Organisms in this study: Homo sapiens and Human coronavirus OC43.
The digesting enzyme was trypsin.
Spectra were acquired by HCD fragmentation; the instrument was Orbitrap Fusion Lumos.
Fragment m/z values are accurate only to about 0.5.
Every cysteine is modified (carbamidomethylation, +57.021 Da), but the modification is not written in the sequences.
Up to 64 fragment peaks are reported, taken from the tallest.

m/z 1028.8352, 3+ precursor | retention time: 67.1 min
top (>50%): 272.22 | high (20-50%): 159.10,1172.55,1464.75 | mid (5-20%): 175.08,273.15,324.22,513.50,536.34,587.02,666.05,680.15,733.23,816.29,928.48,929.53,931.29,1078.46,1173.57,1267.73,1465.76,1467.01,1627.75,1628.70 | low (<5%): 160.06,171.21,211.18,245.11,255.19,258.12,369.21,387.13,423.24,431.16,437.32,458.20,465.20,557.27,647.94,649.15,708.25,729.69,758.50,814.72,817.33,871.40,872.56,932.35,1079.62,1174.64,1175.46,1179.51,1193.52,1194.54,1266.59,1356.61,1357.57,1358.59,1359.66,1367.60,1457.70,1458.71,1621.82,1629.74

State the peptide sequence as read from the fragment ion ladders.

Precursor m/z 1028.8352 at 3+ works out to 3083.484 Da neutral mass.

y ions: C-terminus first, starting mass water plus a proton (19.018):
y1 175.08: +156.06 = R
y2 272.22: +97.14 = P
y3 387.13: +114.91 = D
y4 458.20: +71.07 = A
y5 557.27: +99.07 = V
y7 816.29: +259.02 = a mass that would fit C(+57.02) + V, or K/Q + M
y8 931.29: +115.00 = D
y9 1078.46: +147.17 = F
y10 1179.51: +101.05 = T
y11 1266.59: +87.08 = S
y12 1367.60: +101.01 = T
y13 1464.75: +97.15 = P
y14 1627.75: +163.00 = Y
What is left from the last y ion to MH+: 1456.74 = residues not identified by this step

b ions in order from the N-terminus, measured from a proton (1.007):
b2 211.18: +210.17 = a mass that would fit L/I + P
b3 324.22: +113.04 = L/I
b4 437.32: +113.10 = L/I
b5 536.34: +99.02 = V
b7 708.25: +171.91 = a mass that would fit A + T, or D + G
b8 871.40: +163.15 = Y
b9 928.48: +57.08 = G
b11 1172.55: +244.07 = a mass that would fit D + E, or F + P, or L/I + M, or M(+15.99) + P
b12 1358.59: +186.04 = W
b13 1457.70: +99.11 = V

That gives (210.17 Da)LLV(171.91 Da)YG(244.07 Da)WVYPTSTFD(259.02 Da)VADPR; these steps do not settle the rest. I and L are not distinguished.

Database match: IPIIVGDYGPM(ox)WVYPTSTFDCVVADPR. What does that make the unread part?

IP accounts for the 210.17 gap (calc. 210.137).
GD accounts for the 171.91 gap (calc. 172.048).
PM(ox) accounts for the 244.07 gap (calc. 244.088).
C(cam)V accounts for the 259.02 gap (calc. 259.099).
The whole peptide comes to 3083.477 Da, against 3083.484 measured.

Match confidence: 99%
Annotated peaks: {"175.08": "y(1)", "272.22": "y(2)", "387.13": "y(3)", "458.20": "y(4)", "557.27": "y(5)", "816.29": "y(7)", "931.29": "y(8)", "1078.46": "y(9)", "1179.51": "y(10)", "1266.59": "y(11)", "1367.60": "y(12)", "1464.75": "y(13)", "1627.75": "y(14)", "211.18": "b(2)", "324.22": "b(3)", "437.32": "b(4)", "536.34": "b(5)", "708.25": "b(7)", "871.40": "b(8)", "928.48": "b(9)", "513.50": "b(10)²⁺", "1172.55": "b(11)", "587.02": "b(11)²⁺", "1358.59": "b(12)", "1457.70": "b(13)", "255.19": "y(2)-NH3", "369.21": "y(3)-H2O", "159.10": "imm. W", "817.33": "y(7)+i", "929.53": "b(9)+i", "932.35": "y(8)+i", "1079.62": "y(9)+i", "1173.57": "b(11)+i", "1359.66": "b(12)+i", "1465.76": "y(13)+i", "1628.70": "y(14)+i"}